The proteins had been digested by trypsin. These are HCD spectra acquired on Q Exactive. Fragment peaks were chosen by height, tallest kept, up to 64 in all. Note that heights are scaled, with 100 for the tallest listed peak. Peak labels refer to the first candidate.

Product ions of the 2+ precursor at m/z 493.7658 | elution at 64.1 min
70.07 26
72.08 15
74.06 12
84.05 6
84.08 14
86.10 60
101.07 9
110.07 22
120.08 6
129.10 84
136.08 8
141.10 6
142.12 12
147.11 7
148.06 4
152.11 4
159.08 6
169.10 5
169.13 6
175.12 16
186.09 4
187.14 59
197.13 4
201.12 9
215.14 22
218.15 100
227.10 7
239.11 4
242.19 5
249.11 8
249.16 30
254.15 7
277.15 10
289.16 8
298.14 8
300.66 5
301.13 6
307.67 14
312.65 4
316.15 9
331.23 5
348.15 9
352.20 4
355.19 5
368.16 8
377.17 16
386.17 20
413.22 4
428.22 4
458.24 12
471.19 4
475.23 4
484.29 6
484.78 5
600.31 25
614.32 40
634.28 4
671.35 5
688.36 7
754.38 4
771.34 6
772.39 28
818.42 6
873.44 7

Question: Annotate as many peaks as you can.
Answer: y1 +R 175.12, y2 +N 289.16, y5 +PVE 614.32, y5++ 307.67, y7 +GT 772.39, y8 +T 873.44, b2 +LT 215.14, y7-H2O 754.38, y8-H2O++ 428.22, b2-H2O 197.13, b3-H2O 254.15, b4-H2O 355.19, a2 187.14, Imm-P 70.07, Imm-V 72.08, Imm-T 74.06, Imm-E-H2O 84.05, Imm-L/I 86.10

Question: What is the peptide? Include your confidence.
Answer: LTGTPVENR (0.99)

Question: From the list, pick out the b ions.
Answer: b2.

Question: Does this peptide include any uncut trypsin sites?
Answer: None were missed.

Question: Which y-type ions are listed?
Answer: y1, y2, y5, y7 and y8.

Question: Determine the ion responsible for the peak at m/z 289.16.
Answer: m/z 289.16 is due to y2, that is, the last 2 residues (NR), charge 1+.